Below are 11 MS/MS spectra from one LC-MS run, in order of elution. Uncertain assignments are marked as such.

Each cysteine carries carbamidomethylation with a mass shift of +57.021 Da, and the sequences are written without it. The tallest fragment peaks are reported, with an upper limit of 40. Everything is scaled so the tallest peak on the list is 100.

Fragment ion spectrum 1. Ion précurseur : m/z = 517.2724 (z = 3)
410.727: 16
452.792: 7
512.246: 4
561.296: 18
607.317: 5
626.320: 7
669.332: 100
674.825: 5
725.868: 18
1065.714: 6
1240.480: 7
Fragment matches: y6++ 410.727, y9++ 561.296, y11++ 669.332, y12++ 725.868
First choice: VLSEVSDQTRYPR
How sure: very likely
Modified residues: none; Explained intensity: 79%; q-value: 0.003; Termini: one end was not made by the enzyme

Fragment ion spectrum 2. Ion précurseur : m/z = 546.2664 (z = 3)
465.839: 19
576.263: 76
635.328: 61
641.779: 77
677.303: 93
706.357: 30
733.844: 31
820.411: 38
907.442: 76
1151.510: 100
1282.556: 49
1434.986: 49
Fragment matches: y5 635.328, y6 706.357, y7 820.411, y8 907.442, y10 1151.510, y10++ 576.263, y11 1282.556, y11++ 641.779, y12++ 677.303, y13++ 733.844
First choice: GILAMDESNATCGK(me)R
How sure: likely
Also possible: GILAMDESNATCGKR(me) [long shot]

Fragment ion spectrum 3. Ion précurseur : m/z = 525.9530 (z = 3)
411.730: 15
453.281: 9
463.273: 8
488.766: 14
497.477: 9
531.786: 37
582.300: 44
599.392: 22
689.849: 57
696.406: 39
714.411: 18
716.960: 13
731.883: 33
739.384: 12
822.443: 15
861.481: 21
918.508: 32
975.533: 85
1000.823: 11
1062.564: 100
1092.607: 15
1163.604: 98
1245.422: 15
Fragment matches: y5 599.392, y6 714.411, y7 861.481, y8 918.508, y9 975.533, y10 1062.564, y10++ 531.786, y11 1163.604, y11++ 582.300, y14++ 731.883, y6-H2O 696.406, int. PNLK 453.281
First choice: IGEITSGGFS(fo)PNLKK
How sure: very likely
Modified residues: formylation on S10; Explained intensity: 74%; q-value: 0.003

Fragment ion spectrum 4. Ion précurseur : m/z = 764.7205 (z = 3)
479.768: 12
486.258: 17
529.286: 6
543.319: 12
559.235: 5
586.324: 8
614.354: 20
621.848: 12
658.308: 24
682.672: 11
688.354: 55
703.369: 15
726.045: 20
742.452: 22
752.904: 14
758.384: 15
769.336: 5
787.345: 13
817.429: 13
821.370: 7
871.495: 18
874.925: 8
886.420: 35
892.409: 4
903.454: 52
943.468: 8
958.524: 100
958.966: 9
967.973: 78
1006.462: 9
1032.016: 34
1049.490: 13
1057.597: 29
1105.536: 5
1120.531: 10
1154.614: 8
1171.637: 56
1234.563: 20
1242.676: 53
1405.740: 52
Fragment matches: y5 543.319, y6 614.354, y7 742.452, y8 871.495, y9 958.524, y9++ 479.768, y10 1057.597, y11 1171.637, y11++ 586.324, y12 1242.676, y12++ 621.848, y13 1405.740, y13++ 703.369, y14++ 752.904, y15++ 817.429, y17++ 903.454, y18++ 967.973, y19++ 1032.016, y19+++ 688.354, y20+++ 726.045, b4 486.258, b6 658.308, b7 787.345, b8 886.420, b9 1049.490, b10 1120.531, b11 1234.563, b16++ 874.925, y11-NH3 1154.614, y18-H2O++ 958.966, b7-H2O 769.336, prec-H2O+++ 758.384
First choice: DLKEGDEVYANVSEKALEGPK as its M+1 isotope
How sure: near certain
Modified residues: none; Explained intensity: 94%; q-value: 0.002; Source protein: NADPH-dependent alkenal/one oxidoreductase, chloroplastic (AOR, Q9ZUC1); Protein positions: 157-177

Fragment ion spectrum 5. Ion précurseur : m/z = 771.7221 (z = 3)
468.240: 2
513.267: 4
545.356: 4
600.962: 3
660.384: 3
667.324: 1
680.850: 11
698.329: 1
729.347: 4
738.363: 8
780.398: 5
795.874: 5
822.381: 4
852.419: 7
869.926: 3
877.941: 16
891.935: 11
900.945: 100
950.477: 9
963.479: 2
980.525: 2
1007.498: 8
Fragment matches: y4 545.356, y5 660.384, y11++ 680.850, y12++ 738.363, y13++ 795.874, y14++ 852.419, y15++ 900.945, y16++ 950.477, y17++ 1007.498, b5 513.267, y12-H2O++ 729.347, y15-H2O++ 891.935
First choice: ADLNVPLDDNQT(fo)ITDDTRIR
How sure: long shot
Also possible: ADLNVPLDDNQTIT(fo)DDTRIR [long shot]

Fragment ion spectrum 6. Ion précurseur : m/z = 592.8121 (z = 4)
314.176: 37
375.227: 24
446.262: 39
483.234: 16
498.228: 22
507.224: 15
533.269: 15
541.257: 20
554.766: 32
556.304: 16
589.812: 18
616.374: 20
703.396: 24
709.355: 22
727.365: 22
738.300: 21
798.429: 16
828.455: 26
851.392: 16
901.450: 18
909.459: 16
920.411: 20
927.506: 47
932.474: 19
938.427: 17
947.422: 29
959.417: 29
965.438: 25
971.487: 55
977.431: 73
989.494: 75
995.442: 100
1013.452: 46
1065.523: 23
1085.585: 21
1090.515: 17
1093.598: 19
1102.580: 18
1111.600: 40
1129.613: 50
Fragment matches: y3 375.227, y4 446.262, y6 616.374, y7 703.396, y11 1013.452, y11++ 507.224, y20++ 971.487, b3 314.176, b8 828.455, b9 927.506, b11 1129.613, y10-H2O 938.427, y11-H2O 995.442, y11-H2O++ 498.228, y12-H2O++ 554.766, b11-H2O 1111.600, b11-H2O++ 556.304
First choice: LAELSEKGVTTIIGGGDSVAAVEK + an aluminium ion in place of three protons (+23.958 Da) (site open)
How sure: toss-up

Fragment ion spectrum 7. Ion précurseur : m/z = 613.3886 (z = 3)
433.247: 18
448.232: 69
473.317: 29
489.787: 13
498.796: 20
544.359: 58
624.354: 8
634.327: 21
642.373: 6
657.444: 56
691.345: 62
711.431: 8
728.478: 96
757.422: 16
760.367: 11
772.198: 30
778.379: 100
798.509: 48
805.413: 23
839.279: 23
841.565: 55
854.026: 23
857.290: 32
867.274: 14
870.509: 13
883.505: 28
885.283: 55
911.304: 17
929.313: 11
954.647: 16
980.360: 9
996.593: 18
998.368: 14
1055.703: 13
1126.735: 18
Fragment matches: y4 473.317, y5 544.359, y6 657.444, y7 728.478, y8 841.565, y9 954.647, y10 1055.703, y11 1126.735, y16++ 798.509, b9 883.505, b10 996.593, b10++ 498.796, b15++ 711.431, y17-NH3++ 854.026, b9-H2O++ 433.247, b10-H2O++ 489.787
First choice: LQGGKVQATLLALAGLKR as its M+1 isotope
How sure: near certain
Modified residues: none; Explained intensity: 49%; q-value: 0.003

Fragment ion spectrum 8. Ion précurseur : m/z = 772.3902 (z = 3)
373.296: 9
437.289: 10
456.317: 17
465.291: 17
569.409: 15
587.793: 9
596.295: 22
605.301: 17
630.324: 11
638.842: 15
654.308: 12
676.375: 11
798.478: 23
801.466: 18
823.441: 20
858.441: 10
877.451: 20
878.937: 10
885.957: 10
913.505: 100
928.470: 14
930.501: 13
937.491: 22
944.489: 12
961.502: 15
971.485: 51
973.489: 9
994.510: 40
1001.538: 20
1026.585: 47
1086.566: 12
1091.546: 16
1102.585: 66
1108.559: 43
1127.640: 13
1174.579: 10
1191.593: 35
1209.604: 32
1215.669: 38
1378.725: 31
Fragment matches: y7 801.466, y8 930.501, y9 1001.538, y10 1102.585, y11 1215.669, y12 1378.725, y17++ 971.485
First choice: SATISVDDFYLTAEGQAELRK as its M+1 isotope
How sure: very likely
Modified residues: none; Explained intensity: 26%; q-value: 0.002

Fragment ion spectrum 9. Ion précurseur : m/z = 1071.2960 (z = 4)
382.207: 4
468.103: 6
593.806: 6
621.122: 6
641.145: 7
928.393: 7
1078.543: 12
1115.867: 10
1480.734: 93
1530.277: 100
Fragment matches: y19++ 1078.543, y27++ 1480.734, y28++ 1530.277, int. PANV 382.207
First choice: TVWGNPANVANVVGGETFDVVLDNN(deam)GKDLDTVRPVVDWAK
How sure: toss-up
Also possible: TVWGNPANVANVVGGETFDVVLDN(deam)NGKDLDTVRPVVDWAK [long shot]

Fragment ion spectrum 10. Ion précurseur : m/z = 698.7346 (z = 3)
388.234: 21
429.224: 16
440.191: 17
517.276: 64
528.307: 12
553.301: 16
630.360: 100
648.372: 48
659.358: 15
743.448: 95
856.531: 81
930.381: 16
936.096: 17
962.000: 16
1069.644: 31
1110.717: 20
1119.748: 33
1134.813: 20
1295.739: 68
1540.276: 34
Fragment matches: y3 388.234, y4 517.276, y5 630.360, y6 743.448, y7 856.531, y10 1069.644, y12 1295.739, y12++ 648.372, b5 528.307, int. PEGGVL 553.301
First choice: VESLVASLPEGGVLLLENVR
How sure: very likely
Modified residues: none; Explained intensity: 72%; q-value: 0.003; Source protein: Phosphoglycerate kinase 1, chloroplastic (PGK1, Q9LD57); Protein positions: 178-197; Termini: one end was not made by the enzyme

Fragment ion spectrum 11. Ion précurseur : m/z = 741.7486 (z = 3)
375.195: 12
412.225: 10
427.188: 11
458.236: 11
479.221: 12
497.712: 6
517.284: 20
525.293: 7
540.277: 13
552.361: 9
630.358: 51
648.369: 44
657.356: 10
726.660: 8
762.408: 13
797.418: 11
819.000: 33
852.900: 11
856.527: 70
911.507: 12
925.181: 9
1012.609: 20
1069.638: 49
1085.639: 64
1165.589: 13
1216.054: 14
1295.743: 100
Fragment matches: y5 630.358, y7 856.527, y9 1012.609, y10 1069.638, y12 1295.743, y12++ 648.369, b6 657.356, b4-H2O 427.188, b5-H2O 540.277, b8-H2O 797.418
First choice: EVESLVASLPEGGVLLLENVR
How sure: very likely
Modified residues: none; Explained intensity: 59%; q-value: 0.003; Source protein: Phosphoglycerate kinase 1, chloroplastic (PGK1, Q9LD57); Protein positions: 177-197; Termini: one end was not made by the enzyme

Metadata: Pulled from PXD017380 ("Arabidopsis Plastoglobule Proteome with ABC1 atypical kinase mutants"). Organism: Arabidopsis thaliana. Cleavage enzyme: trypsin. Instrument of acquisition: Q Exactive.